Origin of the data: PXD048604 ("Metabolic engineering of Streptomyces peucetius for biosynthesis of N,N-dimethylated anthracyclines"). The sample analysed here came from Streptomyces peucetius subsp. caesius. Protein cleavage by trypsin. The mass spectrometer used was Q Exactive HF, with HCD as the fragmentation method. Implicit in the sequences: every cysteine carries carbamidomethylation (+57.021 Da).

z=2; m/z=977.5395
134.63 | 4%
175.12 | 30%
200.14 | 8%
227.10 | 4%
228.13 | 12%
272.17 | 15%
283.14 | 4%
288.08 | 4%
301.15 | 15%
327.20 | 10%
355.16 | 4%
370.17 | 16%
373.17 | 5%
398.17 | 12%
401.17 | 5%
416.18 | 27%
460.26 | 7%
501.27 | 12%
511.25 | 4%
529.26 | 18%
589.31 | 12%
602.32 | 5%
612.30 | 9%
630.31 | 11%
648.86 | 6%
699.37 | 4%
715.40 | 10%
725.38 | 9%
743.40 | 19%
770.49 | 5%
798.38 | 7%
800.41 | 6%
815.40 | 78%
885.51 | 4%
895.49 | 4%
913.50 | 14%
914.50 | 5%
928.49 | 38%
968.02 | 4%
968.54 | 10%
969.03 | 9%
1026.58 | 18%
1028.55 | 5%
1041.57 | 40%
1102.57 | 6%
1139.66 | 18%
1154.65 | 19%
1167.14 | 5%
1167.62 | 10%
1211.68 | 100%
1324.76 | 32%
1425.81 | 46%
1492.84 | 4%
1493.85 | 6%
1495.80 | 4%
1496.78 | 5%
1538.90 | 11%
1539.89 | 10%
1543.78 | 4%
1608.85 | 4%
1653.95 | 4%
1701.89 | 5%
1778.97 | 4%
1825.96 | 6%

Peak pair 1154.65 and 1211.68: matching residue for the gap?
Gap: 57.03 | Match: glycine (G) | Residue mass: 57.02

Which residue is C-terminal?
Residue: arginine (R).

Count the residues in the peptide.
18 residues.

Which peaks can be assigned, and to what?
m/z 175.12: y1 +R
m/z 589.31: y5
m/z 815.40: y7 +PE
m/z 928.49: y8 +L
m/z 1041.57: y9 +L
m/z 1154.65: y10 +L
m/z 1211.68: y11 +G
m/z 1324.76: y12 +I
m/z 1425.81: y13 +T
m/z 1538.90: y14 +I
m/z 1825.96: y17 +GDD
m/z 301.15: b3 +KGD
m/z 416.18: b4 +D
m/z 529.26: b5 +I
m/z 630.31: b6 +T
m/z 743.40: b7 +I
m/z 800.41: b8 +G
m/z 913.50: b9 +L
m/z 1026.58: b10 +L
m/z 1139.66: b11 +L
m/z 798.38: y7-NH3
m/z 283.14: b3-H2O
m/z 398.17: b4-H2O
m/z 511.25: b5-H2O
m/z 612.30: b6-H2O
m/z 725.38: b7-H2O
m/z 895.49: b9-H2O
m/z 501.27: a5
m/z 602.32: a6
m/z 715.40: a7
m/z 885.51: a9
m/z 968.54: precursor-H2O++
m/z 969.03: precursor-NH3++
m/z 227.10: internal PE
m/z 288.08: internal GDD
m/z 401.17: internal GDDI

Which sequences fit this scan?
1) KGDDITIGLLLPENQTAR (almost certain)

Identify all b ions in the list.
b3, b4, b5, b6, b7, b8, b9, b10 and b11.

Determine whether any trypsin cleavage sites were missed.
The chain stayed uncut after K1, which makes 1.

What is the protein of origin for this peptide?
Substrate-binding domain-containing protein (OGH68_29060, A0ABY6IDM4), residues 41 to 58.